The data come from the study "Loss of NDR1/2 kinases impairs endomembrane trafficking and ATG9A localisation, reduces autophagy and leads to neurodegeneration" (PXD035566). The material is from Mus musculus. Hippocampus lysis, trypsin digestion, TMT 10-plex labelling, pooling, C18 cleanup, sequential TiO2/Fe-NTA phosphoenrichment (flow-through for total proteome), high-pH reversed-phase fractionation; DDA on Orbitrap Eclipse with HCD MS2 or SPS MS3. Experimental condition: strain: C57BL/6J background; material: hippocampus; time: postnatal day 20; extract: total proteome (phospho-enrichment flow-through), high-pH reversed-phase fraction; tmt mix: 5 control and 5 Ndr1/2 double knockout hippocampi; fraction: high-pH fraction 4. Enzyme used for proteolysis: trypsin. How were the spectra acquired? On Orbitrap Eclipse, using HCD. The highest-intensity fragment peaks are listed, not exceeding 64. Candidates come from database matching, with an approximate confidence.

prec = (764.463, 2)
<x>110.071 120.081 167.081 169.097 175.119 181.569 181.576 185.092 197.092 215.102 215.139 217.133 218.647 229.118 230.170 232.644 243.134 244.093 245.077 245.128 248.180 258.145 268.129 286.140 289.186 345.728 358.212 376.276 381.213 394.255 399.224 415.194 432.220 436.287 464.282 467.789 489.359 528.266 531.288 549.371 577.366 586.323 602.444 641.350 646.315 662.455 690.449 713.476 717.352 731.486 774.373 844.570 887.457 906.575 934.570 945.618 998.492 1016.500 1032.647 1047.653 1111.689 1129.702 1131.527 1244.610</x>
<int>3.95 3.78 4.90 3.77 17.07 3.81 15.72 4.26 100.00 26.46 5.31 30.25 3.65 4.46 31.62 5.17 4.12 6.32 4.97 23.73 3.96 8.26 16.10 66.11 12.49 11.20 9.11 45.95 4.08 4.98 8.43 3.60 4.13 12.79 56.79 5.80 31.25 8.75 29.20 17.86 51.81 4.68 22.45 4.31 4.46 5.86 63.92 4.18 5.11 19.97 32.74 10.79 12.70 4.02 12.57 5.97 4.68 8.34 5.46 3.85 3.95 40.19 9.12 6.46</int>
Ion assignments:
- y1, 376.276
- y2, 489.359
- y3, 602.444
- y4, 731.486
- y5, 844.570
- y6, 945.618
- y7, 1032.647
- y8, 1129.702
- b2, 215.102
- b3, 286.140
- b4, 399.224
- y4-H2O, 713.476
- y8-H2O, 1111.689
- b2-H2O, 197.092
- b3-H2O, 268.129
- b4-H2O, 381.213
- a3, 258.145
- int. PS-H2O, 167.081
- int. PS, 185.092
- int. TL, 215.139
- int. LE, 243.134
- int. PSTLE, 528.266
- int. PSTLEL, 641.350
- cleaved tag, 230.170
Possible peptides:
1) (ac)-TAALPSTLELLK(tmt), 99%
Modifications: acetylation on the N-terminus and a TMT 6/10/11-plex tag on K12 | Elemental formula: C67[13C]4H123N14[15N]O21 | Monoisotopic mass: 1526.9123 Da | Matched intensity: 48% | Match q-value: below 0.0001 | From protein: Ufm1-specific protease 1 (Ufsp1, Q9CZP0) | Location: 2-13 | Measured neutral mass: 1526.911 Da